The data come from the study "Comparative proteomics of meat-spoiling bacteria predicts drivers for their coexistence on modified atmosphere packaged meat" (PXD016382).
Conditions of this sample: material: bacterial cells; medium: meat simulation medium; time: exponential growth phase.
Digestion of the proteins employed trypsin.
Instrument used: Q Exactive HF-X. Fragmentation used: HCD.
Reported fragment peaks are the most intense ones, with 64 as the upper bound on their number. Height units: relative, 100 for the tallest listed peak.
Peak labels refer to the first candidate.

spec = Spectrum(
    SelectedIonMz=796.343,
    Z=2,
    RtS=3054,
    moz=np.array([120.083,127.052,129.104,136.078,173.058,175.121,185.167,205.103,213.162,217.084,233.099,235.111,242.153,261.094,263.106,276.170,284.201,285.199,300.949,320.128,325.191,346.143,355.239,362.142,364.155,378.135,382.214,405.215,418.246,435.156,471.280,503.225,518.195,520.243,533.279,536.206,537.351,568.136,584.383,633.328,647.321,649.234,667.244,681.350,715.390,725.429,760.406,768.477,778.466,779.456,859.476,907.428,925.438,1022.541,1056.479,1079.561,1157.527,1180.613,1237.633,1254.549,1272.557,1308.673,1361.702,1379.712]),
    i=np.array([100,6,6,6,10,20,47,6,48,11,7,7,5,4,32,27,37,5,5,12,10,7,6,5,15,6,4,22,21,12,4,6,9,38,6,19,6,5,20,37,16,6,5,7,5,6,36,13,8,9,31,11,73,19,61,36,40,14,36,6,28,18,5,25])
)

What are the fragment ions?
120.083 -> imm(F), 136.078 -> imm(Y), 173.058 -> b2, 175.121 -> y1, 205.103 -> internal TM-28, 217.084 -> internal DT, 233.099 -> internal TM, 235.111 -> internal DF-28, 261.094 -> internal ME, 263.106 -> internal DF, 276.170 -> y2, 320.128 -> b3, 346.143 -> internal FDT-18, 362.142 -> internal TME, 364.155 -> internal FDT, 378.135 -> internal DFD, 405.215 -> y3, 435.156 -> b4, 518.195 -> b5-18, 520.243 -> y4, 536.206 -> b5, 633.328 -> y5, 649.234 -> b6-18, 667.244 -> b6, 907.428 -> y7-18, 925.438 -> y7, 1056.479 -> y8, 1157.527 -> y9, 1254.549 -> y10-18, 1272.557 -> y10

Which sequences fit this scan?
GDFDTMEYLDETR, very high
Likely co-fragmented peptide: IVAAGTGYVLNDGSVR, charge 2, m/z 796.44; its peaks: 213.162 -> b2, 284.201 -> b3, 355.239 -> b4, 418.246 -> y4, 647.321 -> y6, 760.406 -> y7, 859.476 -> y8, 1022.541 -> y9, 1079.561 -> y10, 1180.613 -> y11, 1237.633 -> y12, 1308.673 -> y13, 1379.712 -> y14